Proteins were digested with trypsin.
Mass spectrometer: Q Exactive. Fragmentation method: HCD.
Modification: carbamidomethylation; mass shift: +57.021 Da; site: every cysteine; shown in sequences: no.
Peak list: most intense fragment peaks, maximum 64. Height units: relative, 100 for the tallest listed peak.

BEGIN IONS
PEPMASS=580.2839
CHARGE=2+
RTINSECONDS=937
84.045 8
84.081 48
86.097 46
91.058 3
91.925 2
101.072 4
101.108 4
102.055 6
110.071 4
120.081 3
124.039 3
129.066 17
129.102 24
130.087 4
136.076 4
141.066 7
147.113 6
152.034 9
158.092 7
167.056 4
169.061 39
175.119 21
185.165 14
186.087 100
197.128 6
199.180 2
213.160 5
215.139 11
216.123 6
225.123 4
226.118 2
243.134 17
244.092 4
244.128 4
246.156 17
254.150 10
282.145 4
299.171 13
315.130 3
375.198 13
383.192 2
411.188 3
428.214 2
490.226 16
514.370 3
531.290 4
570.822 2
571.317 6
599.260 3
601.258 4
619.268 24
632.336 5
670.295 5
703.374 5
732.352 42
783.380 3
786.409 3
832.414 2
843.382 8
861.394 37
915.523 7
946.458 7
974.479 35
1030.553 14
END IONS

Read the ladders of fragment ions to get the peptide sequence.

For precursor m/z 580.2839 and charge 2+: neutral mass 1158.553 Da.

Here is the y series, read from the C-terminus and starting from water plus a proton (19.018):
y1 175.119: +156.101 = R
y2 246.156: +71.037 = A
y3 375.198: +129.042 = E
y4 490.226: +115.028 = D
y5 619.268: +129.042 = E
y6 732.352: +113.084 = L/I
y7 861.394: +129.042 = E
y8 974.479: +113.085 = L/I
Spacing between the final y ion and MH+: 185.08 = a gap that may be A + N, or G + Q (this step gives no order)

b ions read from the N-terminal end; the starting point is a proton (1.007):
b2 186.087: +185.080 = a gap that may be A + N, or G + Q (this step gives no order)
b3 299.171: +113.084 = L/I
b4 428.214: +129.043 = E

What the steps support is <gap 185.080>LELEDEAR; they leave the rest open. L is written for L/I.

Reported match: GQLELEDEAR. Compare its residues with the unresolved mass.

185.080 = GQ (calculated 185.080)
Total: 1158.552 Da calculated, 1158.553 Da from the precursor.

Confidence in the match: 99%
Peak annotations: 84.045: immonium E-18; 86.097: immonium L/I; 101.072: immonium Q; 102.055: immonium E; 158.092: a2; 169.061: b2-17; 175.119: y1; 186.087: b2; 215.139: internal LE-28; 225.123: internal LE-18; 243.134: internal LE; 246.156: y2; 282.145: b3-17; 299.171: b3; 375.198: y3; 411.188: b4-17; 428.214: b4; 490.226: y4; 601.258: y5-18; 619.268: y5; 732.352: y6; 843.382: y7-18; 861.394: y7; 974.479: y8